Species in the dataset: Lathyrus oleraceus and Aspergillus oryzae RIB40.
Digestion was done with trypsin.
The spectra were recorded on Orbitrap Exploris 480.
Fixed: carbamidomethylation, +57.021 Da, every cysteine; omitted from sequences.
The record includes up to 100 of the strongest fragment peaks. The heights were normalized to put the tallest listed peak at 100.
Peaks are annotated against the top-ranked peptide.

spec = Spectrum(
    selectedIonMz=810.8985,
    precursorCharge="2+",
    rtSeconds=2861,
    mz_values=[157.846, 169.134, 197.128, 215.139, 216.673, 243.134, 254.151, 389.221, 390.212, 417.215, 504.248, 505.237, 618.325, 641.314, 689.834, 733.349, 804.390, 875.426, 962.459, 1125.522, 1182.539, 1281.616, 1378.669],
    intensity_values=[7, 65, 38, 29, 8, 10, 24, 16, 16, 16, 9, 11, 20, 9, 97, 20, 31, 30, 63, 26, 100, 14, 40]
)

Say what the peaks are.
[(169.13, "int(PV-CO)"), (197.13, "int(PV)"), (215.14, "a2"), (243.13, "b2"), (254.15, "int(PVG)"), (390.21, "y3"), (417.22, "int(PVGY)"), (504.25, "int(PVGYS)"), (505.24, "y4"), (618.33, "y5"), (641.31, "y12++"), (689.83, "y13++"), (733.35, "y6"), (804.39, "y7"), (875.43, "y8"), (962.46, "y9"), (1125.52, "y10"), (1182.54, "y11"), (1281.62, "y12"), (1378.67, "y13")]

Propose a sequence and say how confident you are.
EIPVGYSAADIDTNR [very strong]

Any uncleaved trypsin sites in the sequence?
Missed sites: 0.